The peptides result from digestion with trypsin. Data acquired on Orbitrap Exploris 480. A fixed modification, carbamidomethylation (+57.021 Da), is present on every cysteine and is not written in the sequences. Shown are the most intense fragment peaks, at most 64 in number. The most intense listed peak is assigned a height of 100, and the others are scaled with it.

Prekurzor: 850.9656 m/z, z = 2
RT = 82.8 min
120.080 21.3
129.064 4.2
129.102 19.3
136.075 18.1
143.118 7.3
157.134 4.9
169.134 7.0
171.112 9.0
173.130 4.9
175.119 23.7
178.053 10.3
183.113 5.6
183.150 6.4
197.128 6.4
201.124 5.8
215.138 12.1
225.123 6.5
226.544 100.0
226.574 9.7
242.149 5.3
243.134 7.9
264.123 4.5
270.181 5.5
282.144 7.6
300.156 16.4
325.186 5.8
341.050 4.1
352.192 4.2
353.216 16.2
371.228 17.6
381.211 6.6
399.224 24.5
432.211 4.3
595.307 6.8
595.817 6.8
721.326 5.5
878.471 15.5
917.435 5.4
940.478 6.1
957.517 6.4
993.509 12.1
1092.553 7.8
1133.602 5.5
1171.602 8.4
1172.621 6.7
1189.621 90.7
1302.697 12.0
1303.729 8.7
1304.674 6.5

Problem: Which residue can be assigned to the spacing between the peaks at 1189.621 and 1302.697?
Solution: Subtraction gives 113.076, which matches the residue mass of leucine or isoleucine (L/I) (113.084).

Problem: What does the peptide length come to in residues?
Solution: It contains 16 residues.

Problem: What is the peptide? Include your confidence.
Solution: EIGVIPVDSSFSPVVR
How sure: near certain, 99%

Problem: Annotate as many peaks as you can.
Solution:
| m/z | ion |
|---|---|
| 120.080 | imm(F) |
| 143.118 | IG-CO internal |
| 169.134 | PV-CO internal |
| 171.112 | IG internal |
| 175.119 | y1+ |
| 197.128 | PV internal |
| 215.138 | a2+ |
| 225.123 | b2-H2O+ |
| 243.134 | b2+ |
| 270.181 | IGV internal |
| 282.144 | b3-H2O+ |
| 300.156 | b3+ |
| 371.228 | a4+ |
| 381.211 | b4-H2O+ |
| 399.224 | b4+ |
| 595.307 | y11++ |
| 878.471 | y8+ |
| 993.509 | y9+ |
| 1171.602 | y11-H2O+ |
| 1189.621 | y11+ |
| 1302.697 | y12+ |

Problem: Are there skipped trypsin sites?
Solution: None were missed.